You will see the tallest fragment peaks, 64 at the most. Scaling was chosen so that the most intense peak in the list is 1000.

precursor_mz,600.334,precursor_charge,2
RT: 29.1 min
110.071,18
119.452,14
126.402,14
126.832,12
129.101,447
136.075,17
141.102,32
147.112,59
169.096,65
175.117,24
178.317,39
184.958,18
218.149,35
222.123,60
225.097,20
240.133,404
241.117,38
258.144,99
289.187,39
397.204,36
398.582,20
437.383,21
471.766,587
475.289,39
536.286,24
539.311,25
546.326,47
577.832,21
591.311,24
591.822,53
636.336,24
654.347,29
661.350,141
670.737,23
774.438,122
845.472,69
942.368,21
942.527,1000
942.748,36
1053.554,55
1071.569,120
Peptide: KEPAIDASVAAK, 99%
PTMs: none | Theoretical neutral mass: 1198.6558 Da | Cleavages seen: 10 of 11 | Order not fixed by the main ion series: S8-V9
Marked peaks:
- 129.10: y1-H2O
- 141.10: internal PA-CO
- 147.11: y1
- 169.10: internal PA
- 218.15: y2
- 240.13: b2-H2O
- 241.12: b2-NH3
- 258.14: b2
- 289.19: y3
- 471.77: y10²⁺
- 475.29: y5
- 536.29: y11²⁺
- 539.31: b5
- 546.33: y6
- 591.82: parent-NH3²⁺
- 636.34: b6-H2O
- 654.35: b6
- 661.35: y7
- 774.44: y8
- 845.47: y9
- 942.53: y10
- 1053.55: b11
- 1071.57: y11

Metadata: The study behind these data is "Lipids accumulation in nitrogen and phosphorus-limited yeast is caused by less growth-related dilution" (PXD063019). Species in the dataset: Yarrowia lipolytica and Rhodotorula toruloides. Sample details: strain: IFO0880; material: cells; method: label-free data-dependent acquisition, Orbitrap Fusion Lumos. The digesting enzyme was trypsin. The peptide ions were fragmented by HCD.